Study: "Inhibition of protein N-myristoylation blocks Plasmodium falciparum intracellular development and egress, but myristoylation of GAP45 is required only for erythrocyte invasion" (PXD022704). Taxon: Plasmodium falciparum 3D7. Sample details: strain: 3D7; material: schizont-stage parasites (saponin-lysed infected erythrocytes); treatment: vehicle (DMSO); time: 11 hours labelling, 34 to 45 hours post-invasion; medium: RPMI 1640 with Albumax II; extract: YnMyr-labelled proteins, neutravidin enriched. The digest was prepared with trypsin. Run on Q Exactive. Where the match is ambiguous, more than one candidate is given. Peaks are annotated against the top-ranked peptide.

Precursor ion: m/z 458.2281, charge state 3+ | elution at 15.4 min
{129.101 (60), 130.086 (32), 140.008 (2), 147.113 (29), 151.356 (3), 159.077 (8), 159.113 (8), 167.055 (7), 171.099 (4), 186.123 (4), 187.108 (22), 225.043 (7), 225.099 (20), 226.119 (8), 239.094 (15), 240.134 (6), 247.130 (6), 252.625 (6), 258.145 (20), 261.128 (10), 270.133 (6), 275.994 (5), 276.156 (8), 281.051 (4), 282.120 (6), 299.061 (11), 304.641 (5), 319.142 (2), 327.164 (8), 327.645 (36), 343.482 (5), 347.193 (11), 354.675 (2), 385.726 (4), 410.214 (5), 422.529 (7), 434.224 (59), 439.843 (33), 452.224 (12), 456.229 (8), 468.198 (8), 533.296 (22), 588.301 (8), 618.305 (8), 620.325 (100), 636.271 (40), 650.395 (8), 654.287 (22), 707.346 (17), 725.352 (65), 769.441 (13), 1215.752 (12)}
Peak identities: 129.101 [y1-H2O]; 130.086 [y1-NH3]; 147.113 [y1]; 159.077 [internal SA]; 159.113 [internal VS-CO]; 186.123 [internal GK]; 187.108 [internal VS]; 225.099 [b2]; 258.145 [y2-H2O]; 261.128 [b5-H2O²⁺]; 270.133 [b5²⁺]; 276.156 [y2]; 282.120 [b3]; 327.645 [b6²⁺]; 347.193 [y3]; 410.214 [b4]; 434.224 [y4]; 452.224 [prec-H2O³⁺]; 533.296 [y5]; 618.305 [y12²⁺]; 620.325 [y6]; 636.271 [b6-H2O]; 654.287 [b6]
Interpretation: HSGKEDVSVSAEK [high, 99%]
PTMs: none | Elemental formula: C56H93N17O23 | Calculated mass: 1371.6630 Da | Precursor mass error: -0.4 ppm | Share of listed intensity explained: 66% | Backbone bonds with an ion: 12 of 12 | Protein: Major facilitator superfamily-related transporter, putative (PF3D7_1129900, Q8II64) | Position in protein: 13-25 | Organism: Plasmodium falciparum | Observed mass: 1371.662 Da | Cleavage: one end was not made by the enzyme